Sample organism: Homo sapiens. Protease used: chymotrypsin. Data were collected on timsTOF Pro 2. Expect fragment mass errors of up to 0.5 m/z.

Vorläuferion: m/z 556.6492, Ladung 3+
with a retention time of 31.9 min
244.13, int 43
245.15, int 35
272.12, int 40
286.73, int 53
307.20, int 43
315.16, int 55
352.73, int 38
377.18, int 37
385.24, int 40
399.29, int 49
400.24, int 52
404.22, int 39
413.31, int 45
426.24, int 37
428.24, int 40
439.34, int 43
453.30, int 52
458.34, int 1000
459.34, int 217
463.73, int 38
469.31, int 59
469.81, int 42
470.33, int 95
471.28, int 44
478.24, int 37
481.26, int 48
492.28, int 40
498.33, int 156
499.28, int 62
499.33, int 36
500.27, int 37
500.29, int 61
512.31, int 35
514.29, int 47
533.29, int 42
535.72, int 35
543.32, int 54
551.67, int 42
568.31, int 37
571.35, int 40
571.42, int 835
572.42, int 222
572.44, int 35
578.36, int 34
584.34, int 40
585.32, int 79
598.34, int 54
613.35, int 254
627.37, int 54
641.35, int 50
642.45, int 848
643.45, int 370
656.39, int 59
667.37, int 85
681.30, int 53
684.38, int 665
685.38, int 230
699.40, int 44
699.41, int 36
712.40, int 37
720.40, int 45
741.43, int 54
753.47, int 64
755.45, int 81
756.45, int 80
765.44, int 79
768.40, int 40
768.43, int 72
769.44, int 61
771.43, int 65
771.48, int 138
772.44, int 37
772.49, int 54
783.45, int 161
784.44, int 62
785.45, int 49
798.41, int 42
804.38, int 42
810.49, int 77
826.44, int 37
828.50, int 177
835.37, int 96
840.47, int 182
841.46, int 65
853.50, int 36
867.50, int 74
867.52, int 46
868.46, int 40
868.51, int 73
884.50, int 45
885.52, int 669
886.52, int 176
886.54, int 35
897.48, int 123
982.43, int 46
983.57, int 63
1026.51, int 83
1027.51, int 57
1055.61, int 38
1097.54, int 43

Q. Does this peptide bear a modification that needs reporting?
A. No reportable modification.

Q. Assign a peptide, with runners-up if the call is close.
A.
1. GKVNVDAVGGEALGRLL [confident, 99%]

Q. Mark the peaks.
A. 458.34 y4, 571.42 y5, 642.45 y6, 771.48 y7, 828.50 y8, 885.52 y9, 1055.61 y11, 399.29 b4, 498.33 b5, 613.35 b6, 684.38 b7, 783.45 b8, 840.47 b9, 897.48 b10, 1026.51 b11, 1097.54 b12, 753.47 y7-H2O, 481.26 b5-NH3, 667.37 b7-NH3, 470.33 a5, 755.45 a8, 459.34 y4 isotope, 499.28 b5 isotope, 572.42 y5 isotope, 643.45 y6 isotope, 685.38 b7 isotope, 772.44 y7 isotope, 784.44 b8 isotope, 841.46 b9 isotope, 886.52 y9 isotope, 1027.51 b11 isotope

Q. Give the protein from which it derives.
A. Hemoglobin subunit delta (HBD, P02042), residues 17 to 33.

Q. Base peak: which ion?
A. For m/z 458.34, the assignment is y4: the last 4 residues (GRLL), charge 1+.

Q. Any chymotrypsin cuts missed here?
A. 2 found, after L13 and L16.